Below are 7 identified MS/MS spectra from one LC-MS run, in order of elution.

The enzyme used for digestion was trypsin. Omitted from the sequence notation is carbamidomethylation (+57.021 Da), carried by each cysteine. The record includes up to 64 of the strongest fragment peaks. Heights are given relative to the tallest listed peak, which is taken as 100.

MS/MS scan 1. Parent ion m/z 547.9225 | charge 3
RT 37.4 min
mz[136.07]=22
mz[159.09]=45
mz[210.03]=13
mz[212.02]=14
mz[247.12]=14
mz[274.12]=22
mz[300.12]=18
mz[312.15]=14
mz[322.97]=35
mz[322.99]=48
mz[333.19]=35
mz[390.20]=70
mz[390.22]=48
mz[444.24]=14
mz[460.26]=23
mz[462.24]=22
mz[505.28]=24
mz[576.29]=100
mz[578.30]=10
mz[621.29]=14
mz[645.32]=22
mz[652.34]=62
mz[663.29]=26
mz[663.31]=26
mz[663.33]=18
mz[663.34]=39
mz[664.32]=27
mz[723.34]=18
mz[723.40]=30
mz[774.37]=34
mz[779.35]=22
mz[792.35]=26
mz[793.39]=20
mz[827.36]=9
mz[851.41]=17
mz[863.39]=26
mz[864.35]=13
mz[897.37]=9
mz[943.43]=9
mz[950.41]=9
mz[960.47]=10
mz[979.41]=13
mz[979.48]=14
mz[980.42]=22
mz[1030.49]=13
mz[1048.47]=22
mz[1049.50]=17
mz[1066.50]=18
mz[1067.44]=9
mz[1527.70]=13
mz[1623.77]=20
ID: LGAGYETSAESWGTGR (confidence 0.90)
Precursor error: +1.6 ppm
Measured neutral mass: 1640.746 Da
Matched peaks:
mz[136.07]=22 = imm(Y)
mz[159.09]=45 = none
mz[210.03]=13 = none
mz[212.02]=14 = none
mz[247.12]=14 = none
mz[274.12]=22 = none
mz[300.12]=18 = none
mz[312.15]=14 = none
mz[322.97]=35 = none
mz[322.99]=48 = none
mz[333.19]=35 = y3
mz[390.20]=70 = y4
mz[390.22]=48 = none
mz[444.24]=14 = none
mz[460.26]=23 = none
mz[462.24]=22 = b5
mz[505.28]=24 = none
mz[576.29]=100 = y5
mz[578.30]=10 = none
mz[621.29]=14 = none
mz[645.32]=22 = y6-H2O
mz[652.34]=62 = none
mz[663.29]=26 = y12-H2O(2+)
mz[663.31]=26 = y6
mz[663.33]=18 = none
mz[663.34]=39 = none
mz[664.32]=27 = none
mz[723.34]=18 = none
mz[723.40]=30 = none
mz[774.37]=34 = none
mz[779.35]=22 = b8
mz[792.35]=26 = y7
mz[793.39]=20 = none
mz[827.36]=9 = none
mz[851.41]=17 = none
mz[863.39]=26 = y8
mz[864.35]=13 = none
mz[897.37]=9 = none
mz[943.43]=9 = none
mz[950.41]=9 = y9
mz[960.47]=10 = none
mz[979.41]=13 = none
mz[979.48]=14 = none
mz[980.42]=22 = none
mz[1030.49]=13 = none
mz[1048.47]=22 = b11-H2O
mz[1049.50]=17 = none
mz[1066.50]=18 = none
mz[1067.44]=9 = none
mz[1527.70]=13 = none
mz[1623.77]=20 = none

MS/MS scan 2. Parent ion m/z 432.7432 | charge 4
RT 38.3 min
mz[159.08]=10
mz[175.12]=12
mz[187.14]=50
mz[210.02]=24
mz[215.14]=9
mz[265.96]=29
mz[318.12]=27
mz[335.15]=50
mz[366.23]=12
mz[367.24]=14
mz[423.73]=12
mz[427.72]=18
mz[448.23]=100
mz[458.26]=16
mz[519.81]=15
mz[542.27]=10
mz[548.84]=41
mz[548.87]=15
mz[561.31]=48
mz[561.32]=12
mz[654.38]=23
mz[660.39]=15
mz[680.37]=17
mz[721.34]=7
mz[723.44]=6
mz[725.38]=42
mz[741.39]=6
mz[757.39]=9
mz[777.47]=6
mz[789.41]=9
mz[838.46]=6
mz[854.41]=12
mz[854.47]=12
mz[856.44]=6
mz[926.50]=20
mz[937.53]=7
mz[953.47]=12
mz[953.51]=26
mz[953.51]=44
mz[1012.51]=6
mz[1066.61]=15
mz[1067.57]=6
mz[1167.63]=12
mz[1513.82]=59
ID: TLPIRKDDEVLICR (confidence 0.90)
Precursor error: +2.1 ppm
Measured neutral mass: 1726.944 Da
Matched peaks:
mz[159.08]=10 = none
mz[175.12]=12 = y1
mz[187.14]=50 = a2
mz[210.02]=24 = none
mz[215.14]=9 = b2
mz[265.96]=29 = none
mz[318.12]=27 = y2-NH3
mz[335.15]=50 = y2
mz[366.23]=12 = none
mz[367.24]=14 = none
mz[423.73]=12 = none
mz[427.72]=18 = none
mz[448.23]=100 = y3
mz[458.26]=16 = none
mz[519.81]=15 = none
mz[542.27]=10 = none
mz[548.84]=41 = none
mz[548.87]=15 = none
mz[561.31]=48 = none
mz[561.32]=12 = y4
mz[654.38]=23 = none
mz[660.39]=15 = y5
mz[680.37]=17 = none
mz[721.34]=7 = none
mz[723.44]=6 = none
mz[725.38]=42 = none
mz[741.39]=6 = none
mz[757.39]=9 = none
mz[777.47]=6 = none
mz[789.41]=9 = none
mz[838.46]=6 = none
mz[854.41]=12 = none
mz[854.47]=12 = none
mz[856.44]=6 = none
mz[926.50]=20 = none
mz[937.53]=7 = none
mz[953.47]=12 = none
mz[953.51]=26 = none
mz[953.51]=44 = none
mz[1012.51]=6 = none
mz[1066.61]=15 = none
mz[1067.57]=6 = none
mz[1167.63]=12 = b10
mz[1513.82]=59 = y12

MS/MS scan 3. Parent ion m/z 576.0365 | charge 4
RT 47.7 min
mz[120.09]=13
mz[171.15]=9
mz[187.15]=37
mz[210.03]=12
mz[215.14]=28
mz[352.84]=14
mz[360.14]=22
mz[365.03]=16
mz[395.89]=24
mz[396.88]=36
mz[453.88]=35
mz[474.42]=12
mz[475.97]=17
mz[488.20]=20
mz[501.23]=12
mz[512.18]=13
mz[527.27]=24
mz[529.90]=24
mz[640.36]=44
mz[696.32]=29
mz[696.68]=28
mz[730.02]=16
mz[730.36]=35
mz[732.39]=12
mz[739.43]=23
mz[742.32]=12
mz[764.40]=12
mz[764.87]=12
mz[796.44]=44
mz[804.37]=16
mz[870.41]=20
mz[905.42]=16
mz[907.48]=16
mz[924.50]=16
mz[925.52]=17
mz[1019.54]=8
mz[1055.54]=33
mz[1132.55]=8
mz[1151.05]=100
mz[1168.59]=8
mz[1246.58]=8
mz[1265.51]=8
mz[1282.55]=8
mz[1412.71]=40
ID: ITGGNDKQGFPMMQGVLTNHR (confidence 0.90)
Precursor error: +0.6 ppm
Measured neutral mass: 2300.117 Da
Matched peaks:
mz[120.09]=13 = none
mz[171.15]=9 = none
mz[187.15]=37 = a2
mz[210.03]=12 = none
mz[215.14]=28 = b2
mz[352.84]=14 = none
mz[360.14]=22 = internal-PMM
mz[365.03]=16 = none
mz[395.89]=24 = none
mz[396.88]=36 = none
mz[453.88]=35 = none
mz[474.42]=12 = none
mz[475.97]=17 = none
mz[488.20]=20 = none
mz[501.23]=12 = b10-NH3(2+)
mz[512.18]=13 = none
mz[527.27]=24 = y4
mz[529.90]=24 = none
mz[640.36]=44 = y5
mz[696.32]=29 = y19(3+)
mz[696.68]=28 = none
mz[730.02]=16 = y20(3+)
mz[730.36]=35 = y20(3+) isotope
mz[732.39]=12 = none
mz[739.43]=23 = y6
mz[742.32]=12 = none
mz[764.40]=12 = none
mz[764.87]=12 = none
mz[796.44]=44 = y7
mz[804.37]=16 = none
mz[870.41]=20 = none
mz[905.42]=16 = none
mz[907.48]=16 = y8-NH3
mz[924.50]=16 = y8
mz[925.52]=17 = none
mz[1019.54]=8 = none
mz[1055.54]=33 = y9
mz[1132.55]=8 = none
mz[1151.05]=100 = none
mz[1168.59]=8 = y10-H2O
mz[1246.58]=8 = b12
mz[1265.51]=8 = none
mz[1282.55]=8 = none
mz[1412.71]=40 = y12-H2O

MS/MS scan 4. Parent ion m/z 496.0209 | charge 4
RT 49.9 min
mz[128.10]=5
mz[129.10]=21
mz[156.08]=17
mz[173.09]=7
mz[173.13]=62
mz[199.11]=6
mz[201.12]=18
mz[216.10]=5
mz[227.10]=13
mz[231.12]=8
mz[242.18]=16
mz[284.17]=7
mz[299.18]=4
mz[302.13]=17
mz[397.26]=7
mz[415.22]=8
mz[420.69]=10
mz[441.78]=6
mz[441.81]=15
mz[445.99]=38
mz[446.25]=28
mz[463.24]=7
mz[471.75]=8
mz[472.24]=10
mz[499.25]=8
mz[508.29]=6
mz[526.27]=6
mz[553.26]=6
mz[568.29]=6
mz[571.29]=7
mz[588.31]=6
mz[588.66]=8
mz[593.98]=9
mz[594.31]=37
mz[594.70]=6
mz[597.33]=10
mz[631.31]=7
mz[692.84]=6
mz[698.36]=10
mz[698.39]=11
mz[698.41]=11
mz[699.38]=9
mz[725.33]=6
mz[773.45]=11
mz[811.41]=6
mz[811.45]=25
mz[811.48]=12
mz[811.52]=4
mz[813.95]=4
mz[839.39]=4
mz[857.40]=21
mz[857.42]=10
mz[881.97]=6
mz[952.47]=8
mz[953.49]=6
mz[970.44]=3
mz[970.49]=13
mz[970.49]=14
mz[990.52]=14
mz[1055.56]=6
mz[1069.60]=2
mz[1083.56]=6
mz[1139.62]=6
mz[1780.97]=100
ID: SLPESKEATNILTAELKH (confidence 0.90)
Precursor error: +0.9 ppm
Measured neutral mass: 1980.054 Da
Matched peaks:
mz[128.10]=5 = none
mz[129.10]=21 = none
mz[156.08]=17 = y1
mz[173.09]=7 = none
mz[173.13]=62 = a2
mz[199.11]=6 = none
mz[201.12]=18 = b2
mz[216.10]=5 = none
mz[227.10]=13 = none
mz[231.12]=8 = none
mz[242.18]=16 = none
mz[284.17]=7 = y2
mz[299.18]=4 = y5(2+)
mz[302.13]=17 = internal-EAT
mz[397.26]=7 = y3
mz[415.22]=8 = none
mz[420.69]=10 = none
mz[441.78]=6 = none
mz[441.81]=15 = none
mz[445.99]=38 = none
mz[446.25]=28 = none
mz[463.24]=7 = b9-H2O(2+)
mz[471.75]=8 = none
mz[472.24]=10 = b9(2+)
mz[499.25]=8 = none
mz[508.29]=6 = y4-H2O
mz[526.27]=6 = none
mz[553.26]=6 = none
mz[568.29]=6 = none
mz[571.29]=7 = none
mz[588.31]=6 = none
mz[588.66]=8 = none
mz[593.98]=9 = none
mz[594.31]=37 = y16(3+)
mz[594.70]=6 = none
mz[597.33]=10 = y5
mz[631.31]=7 = none
mz[692.84]=6 = none
mz[698.36]=10 = none
mz[698.39]=11 = y6
mz[698.41]=11 = none
mz[699.38]=9 = none
mz[725.33]=6 = none
mz[773.45]=11 = none
mz[811.41]=6 = none
mz[811.45]=25 = none
mz[811.48]=12 = y7
mz[811.52]=4 = none
mz[813.95]=4 = none
mz[839.39]=4 = none
mz[857.40]=21 = none
mz[857.42]=10 = none
mz[881.97]=6 = y16-H2O(2+)
mz[952.47]=8 = none
mz[953.49]=6 = none
mz[970.44]=3 = none
mz[970.49]=13 = none
mz[970.49]=14 = none
mz[990.52]=14 = none
mz[1055.56]=6 = none
mz[1069.60]=2 = none
mz[1083.56]=6 = none
mz[1139.62]=6 = none
mz[1780.97]=100 = y16

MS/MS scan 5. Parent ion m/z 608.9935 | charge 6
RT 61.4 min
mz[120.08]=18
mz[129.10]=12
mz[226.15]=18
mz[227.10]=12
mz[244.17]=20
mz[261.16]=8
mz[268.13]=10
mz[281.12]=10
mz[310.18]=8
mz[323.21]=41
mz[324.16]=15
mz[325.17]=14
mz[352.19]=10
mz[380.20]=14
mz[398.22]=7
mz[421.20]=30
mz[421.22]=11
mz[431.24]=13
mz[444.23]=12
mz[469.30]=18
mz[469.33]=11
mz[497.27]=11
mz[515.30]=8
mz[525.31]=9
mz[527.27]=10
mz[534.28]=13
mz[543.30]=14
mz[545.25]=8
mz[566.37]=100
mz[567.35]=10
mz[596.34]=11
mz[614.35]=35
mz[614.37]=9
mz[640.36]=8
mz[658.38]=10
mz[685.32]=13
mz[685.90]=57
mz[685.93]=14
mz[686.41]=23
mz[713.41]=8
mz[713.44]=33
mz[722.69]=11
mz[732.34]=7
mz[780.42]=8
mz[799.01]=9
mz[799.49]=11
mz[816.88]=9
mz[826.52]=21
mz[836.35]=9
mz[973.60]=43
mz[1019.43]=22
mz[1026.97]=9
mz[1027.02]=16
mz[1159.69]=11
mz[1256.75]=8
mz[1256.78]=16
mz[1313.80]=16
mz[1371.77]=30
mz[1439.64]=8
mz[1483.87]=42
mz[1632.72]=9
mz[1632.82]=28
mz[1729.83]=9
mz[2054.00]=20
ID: VDKTVAPSTCSKPTCPPPELLGGPSVFIFPPKPK (confidence 0.90)
Precursor error: +2.1 ppm
Measured neutral mass: 3647.917 Da
Matched peaks:
mz[120.08]=18 = imm(F)
mz[129.10]=12 = y1-H2O
mz[226.15]=18 = none
mz[227.10]=12 = internal-PE
mz[244.17]=20 = y2
mz[261.16]=8 = internal-FI
mz[268.13]=10 = none
mz[281.12]=10 = none
mz[310.18]=8 = none
mz[323.21]=41 = internal-PPK
mz[324.16]=15 = internal-PPE
mz[325.17]=14 = none
mz[352.19]=10 = none
mz[380.20]=14 = none
mz[398.22]=7 = none
mz[421.20]=30 = none
mz[421.22]=11 = none
mz[431.24]=13 = none
mz[444.23]=12 = none
mz[469.30]=18 = none
mz[469.33]=11 = none
mz[497.27]=11 = none
mz[515.30]=8 = none
mz[525.31]=9 = b5-H2O
mz[527.27]=10 = none
mz[534.28]=13 = none
mz[543.30]=14 = none
mz[545.25]=8 = none
mz[566.37]=100 = y5
mz[567.35]=10 = none
mz[596.34]=11 = b6-H2O
mz[614.35]=35 = b6
mz[614.37]=9 = none
mz[640.36]=8 = none
mz[658.38]=10 = none
mz[685.32]=13 = none
mz[685.90]=57 = y13(2+)
mz[685.93]=14 = none
mz[686.41]=23 = none
mz[713.41]=8 = none
mz[713.44]=33 = y6
mz[722.69]=11 = b20(3+)
mz[732.34]=7 = none
mz[780.42]=8 = b8-H2O
mz[799.01]=9 = none
mz[799.49]=11 = none
mz[816.88]=9 = b15(2+)
mz[826.52]=21 = y7
mz[836.35]=9 = none
mz[973.60]=43 = y8
mz[1019.43]=22 = none
mz[1026.97]=9 = b19(2+)
mz[1027.02]=16 = none
mz[1159.69]=11 = y10
mz[1256.75]=8 = y11
mz[1256.78]=16 = none
mz[1313.80]=16 = none
mz[1371.77]=30 = none
mz[1439.64]=8 = none
mz[1483.87]=42 = y14
mz[1632.72]=9 = none
mz[1632.82]=28 = none
mz[1729.83]=9 = b16
mz[2054.00]=20 = none

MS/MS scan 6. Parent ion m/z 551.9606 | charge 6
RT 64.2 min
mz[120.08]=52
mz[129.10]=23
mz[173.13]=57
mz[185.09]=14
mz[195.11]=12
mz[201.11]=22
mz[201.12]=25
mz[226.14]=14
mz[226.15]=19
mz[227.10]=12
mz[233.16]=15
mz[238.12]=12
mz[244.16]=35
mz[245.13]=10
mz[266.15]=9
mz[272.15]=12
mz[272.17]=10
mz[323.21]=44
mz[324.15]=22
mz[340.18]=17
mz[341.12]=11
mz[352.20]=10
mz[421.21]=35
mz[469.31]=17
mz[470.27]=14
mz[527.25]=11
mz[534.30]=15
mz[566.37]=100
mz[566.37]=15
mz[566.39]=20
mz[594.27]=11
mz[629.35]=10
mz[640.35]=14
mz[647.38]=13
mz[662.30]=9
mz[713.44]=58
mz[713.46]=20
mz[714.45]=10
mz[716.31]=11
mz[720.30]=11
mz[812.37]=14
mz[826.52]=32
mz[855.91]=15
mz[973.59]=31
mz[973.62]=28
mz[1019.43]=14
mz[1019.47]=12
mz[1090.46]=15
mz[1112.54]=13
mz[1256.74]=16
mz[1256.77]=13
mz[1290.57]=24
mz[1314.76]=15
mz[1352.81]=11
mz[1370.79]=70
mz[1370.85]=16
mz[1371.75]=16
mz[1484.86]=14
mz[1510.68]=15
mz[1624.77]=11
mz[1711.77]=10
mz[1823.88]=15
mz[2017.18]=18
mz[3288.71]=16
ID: TVAPSTCSKPTCPPPELLGGPSVFIFPPKPK (confidence 0.90)
Precursor error: +0.2 ppm
Measured neutral mass: 3305.720 Da
Matched peaks:
mz[120.08]=52 = none
mz[129.10]=23 = none
mz[173.13]=57 = a2
mz[185.09]=14 = none
mz[195.11]=12 = none
mz[201.11]=22 = none
mz[201.12]=25 = b2
mz[226.14]=14 = none
mz[226.15]=19 = y2-H2O
mz[227.10]=12 = none
mz[233.16]=15 = none
mz[238.12]=12 = none
mz[244.16]=35 = y2
mz[245.13]=10 = internal-FP
mz[266.15]=9 = none
mz[272.15]=12 = none
mz[272.17]=10 = none
mz[323.21]=44 = internal-PPK
mz[324.15]=22 = internal-PPE
mz[340.18]=17 = none
mz[341.12]=11 = none
mz[352.20]=10 = none
mz[421.21]=35 = internal-PPPE
mz[469.31]=17 = y4
mz[470.27]=14 = none
mz[527.25]=11 = none
mz[534.30]=15 = none
mz[566.37]=100 = y5
mz[566.37]=15 = none
mz[566.39]=20 = none
mz[594.27]=11 = none
mz[629.35]=10 = none
mz[640.35]=14 = none
mz[647.38]=13 = internal-PPPELL
mz[662.30]=9 = none
mz[713.44]=58 = y6
mz[713.46]=20 = none
mz[714.45]=10 = none
mz[716.31]=11 = none
mz[720.30]=11 = none
mz[812.37]=14 = none
mz[826.52]=32 = y7
mz[855.91]=15 = b16(2+)
mz[973.59]=31 = y8
mz[973.62]=28 = none
mz[1019.43]=14 = none
mz[1019.47]=12 = none
mz[1090.46]=15 = none
mz[1112.54]=13 = b11-H2O
mz[1256.74]=16 = y11
mz[1256.77]=13 = none
mz[1290.57]=24 = b12
mz[1314.76]=15 = none
mz[1352.81]=11 = none
mz[1370.79]=70 = y13
mz[1370.85]=16 = none
mz[1371.75]=16 = none
mz[1484.86]=14 = none
mz[1510.68]=15 = none
mz[1624.77]=11 = none
mz[1711.77]=10 = none
mz[1823.88]=15 = b17
mz[2017.18]=18 = y19
mz[3288.71]=16 = none

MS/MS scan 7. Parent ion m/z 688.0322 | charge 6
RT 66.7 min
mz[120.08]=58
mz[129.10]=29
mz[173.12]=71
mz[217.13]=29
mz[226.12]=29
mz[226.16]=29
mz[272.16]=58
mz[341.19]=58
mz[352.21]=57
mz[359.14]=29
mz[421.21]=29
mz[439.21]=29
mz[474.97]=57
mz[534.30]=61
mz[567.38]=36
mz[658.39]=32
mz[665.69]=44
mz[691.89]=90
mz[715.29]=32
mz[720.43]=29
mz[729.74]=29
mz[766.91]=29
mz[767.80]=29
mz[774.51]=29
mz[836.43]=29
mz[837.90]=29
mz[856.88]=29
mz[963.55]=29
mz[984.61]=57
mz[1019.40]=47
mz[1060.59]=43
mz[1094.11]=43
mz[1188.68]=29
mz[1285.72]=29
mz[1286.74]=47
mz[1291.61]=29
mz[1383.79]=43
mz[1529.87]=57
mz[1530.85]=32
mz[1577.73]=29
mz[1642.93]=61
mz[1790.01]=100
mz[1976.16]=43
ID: TVAPSTCSKPTCPPPELLGGPSVFIFPPKPKDTLMISR (confidence 0.90)
Precursor error: +3.4 ppm
Measured neutral mass: 4122.150 Da
Matched peaks:
mz[120.08]=58 = imm(F)
mz[129.10]=29 = none
mz[173.12]=71 = none
mz[217.13]=29 = none
mz[226.12]=29 = none
mz[226.16]=29 = none
mz[272.16]=58 = b3
mz[341.19]=58 = internal-PKD
mz[352.21]=57 = none
mz[359.14]=29 = none
mz[421.21]=29 = internal-PPPE
mz[439.21]=29 = none
mz[474.97]=57 = none
mz[534.30]=61 = internal-PPPEL
mz[567.38]=36 = none
mz[658.39]=32 = none
mz[665.69]=44 = none
mz[691.89]=90 = y12(2+)
mz[715.29]=32 = none
mz[720.43]=29 = none
mz[729.74]=29 = y20(3+)
mz[766.91]=29 = none
mz[767.80]=29 = none
mz[774.51]=29 = none
mz[836.43]=29 = none
mz[837.90]=29 = none
mz[856.88]=29 = none
mz[963.55]=29 = y8
mz[984.61]=57 = none
mz[1019.40]=47 = none
mz[1060.59]=43 = y9
mz[1094.11]=43 = y20(2+)
mz[1188.68]=29 = y10
mz[1285.72]=29 = y11
mz[1286.74]=47 = none
mz[1291.61]=29 = none
mz[1383.79]=43 = none
mz[1529.87]=57 = y13
mz[1530.85]=32 = none
mz[1577.73]=29 = none
mz[1642.93]=61 = y14
mz[1790.01]=100 = y15
mz[1976.16]=43 = none